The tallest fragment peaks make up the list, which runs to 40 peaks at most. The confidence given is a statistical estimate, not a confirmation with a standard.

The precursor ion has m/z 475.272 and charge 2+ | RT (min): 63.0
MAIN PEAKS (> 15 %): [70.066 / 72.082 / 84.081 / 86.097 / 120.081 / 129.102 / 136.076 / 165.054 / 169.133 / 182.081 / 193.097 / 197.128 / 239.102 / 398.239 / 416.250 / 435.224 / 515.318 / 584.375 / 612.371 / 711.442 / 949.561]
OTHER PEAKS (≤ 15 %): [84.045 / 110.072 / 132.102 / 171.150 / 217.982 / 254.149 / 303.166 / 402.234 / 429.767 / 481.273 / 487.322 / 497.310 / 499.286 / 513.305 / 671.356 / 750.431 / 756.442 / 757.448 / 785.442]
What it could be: {"SSKLVPVGY": "confident"}
PTMs: none
Molecular formula: C44H72N10O13
Theoretical neutral mass: 948.5280 Da
Explained intensity: 73%
Cleavages seen: 6 of 8
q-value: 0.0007
Order not shown by the fragments: S1-K3
Assignments: y1 = 182.081; y2 = 239.102; y4 = 435.224; b3 = 303.166; b4 = 416.250; b5 = 515.318; b6 = 612.371; b7 = 711.442; b4-18 = 398.239; b5-18 = 497.310; a5 = 487.322; a6 = 584.375; int(VP-28) = 169.133; int(VP) = 197.128; int(PVG) = 254.149; imm. P = 70.066; imm. V = 72.082; imm. K-17 = 84.081; imm. L/I = 86.097; imm. Y = 136.076

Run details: The sample was prepared from Homo sapiens. The sample: extract: MHC class I immunoprecipitated peptides. The peptides were not produced by a protease digestion step. These spectra were measured on orbitrap.